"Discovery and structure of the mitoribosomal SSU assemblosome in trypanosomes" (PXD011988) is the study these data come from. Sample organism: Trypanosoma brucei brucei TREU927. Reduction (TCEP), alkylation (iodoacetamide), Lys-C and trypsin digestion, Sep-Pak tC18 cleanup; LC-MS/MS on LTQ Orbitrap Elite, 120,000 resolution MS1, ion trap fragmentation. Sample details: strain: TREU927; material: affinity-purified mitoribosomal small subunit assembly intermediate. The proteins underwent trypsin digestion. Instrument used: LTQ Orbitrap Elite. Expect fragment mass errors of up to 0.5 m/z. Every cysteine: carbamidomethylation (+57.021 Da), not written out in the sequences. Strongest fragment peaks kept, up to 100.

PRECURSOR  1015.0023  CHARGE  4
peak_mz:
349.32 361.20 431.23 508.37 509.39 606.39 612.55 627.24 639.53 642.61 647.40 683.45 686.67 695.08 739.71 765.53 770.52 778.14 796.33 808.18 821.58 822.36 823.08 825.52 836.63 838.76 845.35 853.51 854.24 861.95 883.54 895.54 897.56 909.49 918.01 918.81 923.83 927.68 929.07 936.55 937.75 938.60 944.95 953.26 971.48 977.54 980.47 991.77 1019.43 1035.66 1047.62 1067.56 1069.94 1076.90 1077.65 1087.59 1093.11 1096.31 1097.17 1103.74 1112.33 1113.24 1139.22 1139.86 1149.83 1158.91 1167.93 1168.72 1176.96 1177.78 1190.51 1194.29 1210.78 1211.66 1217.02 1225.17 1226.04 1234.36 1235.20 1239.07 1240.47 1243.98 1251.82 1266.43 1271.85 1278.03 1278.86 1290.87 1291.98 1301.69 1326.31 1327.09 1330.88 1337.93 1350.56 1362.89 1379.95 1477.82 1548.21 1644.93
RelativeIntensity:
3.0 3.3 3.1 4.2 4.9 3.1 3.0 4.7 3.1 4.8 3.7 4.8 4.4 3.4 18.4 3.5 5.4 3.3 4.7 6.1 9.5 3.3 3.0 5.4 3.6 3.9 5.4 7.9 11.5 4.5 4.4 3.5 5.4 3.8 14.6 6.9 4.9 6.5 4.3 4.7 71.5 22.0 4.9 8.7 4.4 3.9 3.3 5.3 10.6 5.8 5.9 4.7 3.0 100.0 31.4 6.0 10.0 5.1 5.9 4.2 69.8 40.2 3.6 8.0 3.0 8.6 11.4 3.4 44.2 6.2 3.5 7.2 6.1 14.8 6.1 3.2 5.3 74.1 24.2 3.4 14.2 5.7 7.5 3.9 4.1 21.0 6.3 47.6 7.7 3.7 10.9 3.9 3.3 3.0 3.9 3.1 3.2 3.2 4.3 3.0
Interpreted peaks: 361.20 y2, 1087.59 y8, 937.75 y15++, 1019.43 y16++, 1076.90 y17++, 1112.33 y18++, 1176.96 y19++, 1234.36 y20++, 1290.87 y21++, 1326.31 y22++, 770.52 b7, 1035.66 b10, 1477.82 b14, 739.71 b14++, 918.01 b17++, 953.26 b18++, 1167.93 y19-H2O++ or y19-NH3++, 1278.03 y33+++ or b12
Ranked matches:
#1 LLLSSQKPPALEEALDEADYPTAFVDRYVYGDEWR (very high)
Mods: none; Monoisotopic mass: 4055.9793 Da; Species: Trypanosoma brucei; Neutral mass: 4055.980 Da; Order taken from the database: L1-K7, P8-A10, L11-E13, P21-R27, Y28-E33, W34-R35